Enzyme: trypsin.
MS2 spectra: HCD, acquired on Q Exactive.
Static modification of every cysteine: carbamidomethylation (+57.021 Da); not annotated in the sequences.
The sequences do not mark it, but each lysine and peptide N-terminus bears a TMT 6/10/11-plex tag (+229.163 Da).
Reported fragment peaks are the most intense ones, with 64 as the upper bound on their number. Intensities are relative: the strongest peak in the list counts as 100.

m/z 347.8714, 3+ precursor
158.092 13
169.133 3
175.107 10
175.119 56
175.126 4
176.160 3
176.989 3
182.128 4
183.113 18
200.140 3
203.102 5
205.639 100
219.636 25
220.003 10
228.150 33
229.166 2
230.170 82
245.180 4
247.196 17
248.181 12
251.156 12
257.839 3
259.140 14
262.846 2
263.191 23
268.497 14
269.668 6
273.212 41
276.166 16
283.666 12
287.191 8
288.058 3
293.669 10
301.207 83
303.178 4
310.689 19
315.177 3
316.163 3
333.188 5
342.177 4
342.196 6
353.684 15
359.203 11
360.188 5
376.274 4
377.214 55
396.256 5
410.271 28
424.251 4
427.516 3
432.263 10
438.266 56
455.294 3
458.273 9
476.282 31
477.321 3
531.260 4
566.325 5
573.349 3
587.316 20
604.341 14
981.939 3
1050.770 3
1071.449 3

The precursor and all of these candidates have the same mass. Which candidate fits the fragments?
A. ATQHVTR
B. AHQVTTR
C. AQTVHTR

B fits best. Matched fragment ions of the b and y series: 3 for A, 10 for B and 3 for C.

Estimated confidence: almost certain
Fragment annotation: {"301.21": "b1", "230.17": "tag ion", "175.12": "y1", "438.27": "b2", "377.21": "y3", "273.21": "a1", "476.28": "y4", "410.27": "a2", "219.64": "b2++", "587.32": "y5-NH3", "276.17": "y2", "259.14": "y2-NH3", "604.34": "y5", "158.09": "y1-NH3", "283.67": "b3++", "359.20": "y3-H2O", "293.67": "y5-H2O++", "175.11": "TT-CO internal", "458.27": "y4-H2O", "342.20": "prec-NH3+++", "566.33": "b3", "203.10": "TT internal", "360.19": "y3-NH3"}